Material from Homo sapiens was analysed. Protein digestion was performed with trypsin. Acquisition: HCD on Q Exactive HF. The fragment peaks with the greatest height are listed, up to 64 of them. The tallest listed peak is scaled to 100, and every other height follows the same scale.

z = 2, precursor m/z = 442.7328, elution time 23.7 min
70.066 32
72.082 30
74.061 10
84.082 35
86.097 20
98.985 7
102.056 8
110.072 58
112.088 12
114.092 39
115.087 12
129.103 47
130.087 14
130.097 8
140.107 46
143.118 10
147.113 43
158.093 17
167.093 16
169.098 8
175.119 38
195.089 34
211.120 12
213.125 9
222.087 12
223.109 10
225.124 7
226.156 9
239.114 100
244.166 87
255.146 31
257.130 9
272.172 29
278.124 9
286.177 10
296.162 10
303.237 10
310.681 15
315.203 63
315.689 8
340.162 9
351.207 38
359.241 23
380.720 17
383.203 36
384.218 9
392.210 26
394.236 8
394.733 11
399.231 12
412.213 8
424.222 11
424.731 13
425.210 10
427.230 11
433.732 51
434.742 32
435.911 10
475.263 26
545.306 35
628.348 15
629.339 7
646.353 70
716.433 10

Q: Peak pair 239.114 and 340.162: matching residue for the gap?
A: Here the gap is 101.048, a match for threonine (T) with its residue mass of 101.048.

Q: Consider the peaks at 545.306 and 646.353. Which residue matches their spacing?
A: The two peaks differ by 101.047; this matches threonine (T), residue mass 101.048.

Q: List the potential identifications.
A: THTGEK[Propionyl]R
P(correct): 90%
Other contenders: none in contention

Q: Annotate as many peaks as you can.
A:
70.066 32 ?
72.082 30 ?
74.061 10 a1
84.082 35 ?
86.097 20 ?
98.985 7 ?
102.056 8 imm. E
110.072 58 imm. H
112.088 12 imm. R-NH3
114.092 39 ?
115.087 12 ?
129.103 47 ?
130.087 14 ?
130.097 8 ?
140.107 46 ?
143.118 10 ?
147.113 43 ?
158.093 17 y1-NH3
167.093 16 ?
169.098 8 ?
175.119 38 y1
195.089 34 ?
211.120 12 a2
213.125 9 ?
222.087 12 ?
223.109 10 ?
225.124 7 ?
226.156 9 ?
239.114 100 b2
244.166 87 ?
255.146 31 ?
257.130 9 ?
272.172 29 ?
278.124 9 ?
286.177 10 ?
296.162 10 ?
303.237 10 ?
310.681 15 ?
315.203 63 ?
315.689 8 ?
340.162 9 b3
351.207 38 ?
359.241 23 y2
380.720 17 ?
383.203 36 y6-H2O++
384.218 9 ?
392.210 26 y6++
394.236 8 ?
394.733 11 ?
399.231 12 ?
412.213 8 ?
424.222 11 ?
424.731 13 ?
425.210 10 ?
427.230 11 ?
433.732 51 p-H2O++
434.742 32 ?
435.911 10 ?
475.263 26 ?
545.306 35 y4
628.348 15 y5-H2O
629.339 7 ?
646.353 70 y5
716.433 10 ?

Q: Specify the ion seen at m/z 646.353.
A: The peak at m/z 646.353 is y5: the last 5 residues (TGEKR), charge 1+.

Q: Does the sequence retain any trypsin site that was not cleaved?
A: There are none.

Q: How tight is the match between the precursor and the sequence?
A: Taking 442.7329 as the calculated m/z, the error equals -0.1 ppm.